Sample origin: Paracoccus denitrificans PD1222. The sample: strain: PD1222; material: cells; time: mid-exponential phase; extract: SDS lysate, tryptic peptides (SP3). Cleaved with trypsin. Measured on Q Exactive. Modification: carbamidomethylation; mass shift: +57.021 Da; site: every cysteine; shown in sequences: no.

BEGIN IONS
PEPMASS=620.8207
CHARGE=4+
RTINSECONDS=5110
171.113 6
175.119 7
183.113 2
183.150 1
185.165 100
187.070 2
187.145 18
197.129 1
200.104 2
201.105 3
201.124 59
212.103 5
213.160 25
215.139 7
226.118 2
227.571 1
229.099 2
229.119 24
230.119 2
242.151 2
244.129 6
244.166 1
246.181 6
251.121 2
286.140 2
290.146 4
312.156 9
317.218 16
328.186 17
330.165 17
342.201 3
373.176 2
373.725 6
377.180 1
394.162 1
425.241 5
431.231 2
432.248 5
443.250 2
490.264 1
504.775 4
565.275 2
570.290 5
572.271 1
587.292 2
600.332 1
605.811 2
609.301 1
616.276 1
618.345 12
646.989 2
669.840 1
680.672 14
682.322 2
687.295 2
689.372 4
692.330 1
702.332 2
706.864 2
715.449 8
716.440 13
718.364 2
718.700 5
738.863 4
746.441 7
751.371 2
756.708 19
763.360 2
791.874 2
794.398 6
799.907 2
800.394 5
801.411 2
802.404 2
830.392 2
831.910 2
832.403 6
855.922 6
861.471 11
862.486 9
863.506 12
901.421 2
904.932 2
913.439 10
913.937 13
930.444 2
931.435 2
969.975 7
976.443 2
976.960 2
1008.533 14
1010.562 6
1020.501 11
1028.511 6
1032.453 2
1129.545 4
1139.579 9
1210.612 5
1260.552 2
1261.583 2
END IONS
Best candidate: VIDITLDKDEQAMFDKSVDAVK, probability 0.99
Mods: none | Calculated mass: 2479.2516 Da | Error: +0.8 ppm | Bond coverage: 18 of 21 | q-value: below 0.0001 | From protein: Malate dehydrogenase (mdh, A1AZH9) | Organism: Paracoccus denitrificans
Peaks accounted for: 185.165: a2, 201.124: internal-ID-CO, 213.160: b2, 229.119: internal-ID, 756.708: y20+++, 187.145: internal-IT-CO, 328.186: b3, 330.165: internal-DIT, 317.218: y3, 680.672: y18+++, 1008.533: y9, 913.937: y16++ isotope, 618.345: y6, 861.471: y8, 1020.501: y18++, 913.439: y16++, 312.156: internal-DIT-H2O, 1139.579: y10, 215.139: internal-IT, 969.975: y17++, 746.441: y7, 244.129: internal-DK, 855.922: y15++, 246.181: y2, 171.113: internal-AV, 373.725: y7++, 794.398: y21+++, 432.248: y4, 570.290: y10++, 718.700: y19+++ isotope, 1210.612: y11, 504.775: y9++, 342.201: internal-IDI, 646.989: y17+++, 791.874: y14++, 187.070: internal-DA, 443.250: internal-IDIT, 718.364: y19+++, 605.811: y11++, 904.932: y16-NH3++, 286.140: internal-VDA, 200.104: internal-QA, 431.231: y8++, 197.129: internal-IT-H2O, 669.840: y12++, 600.332: y6-H2O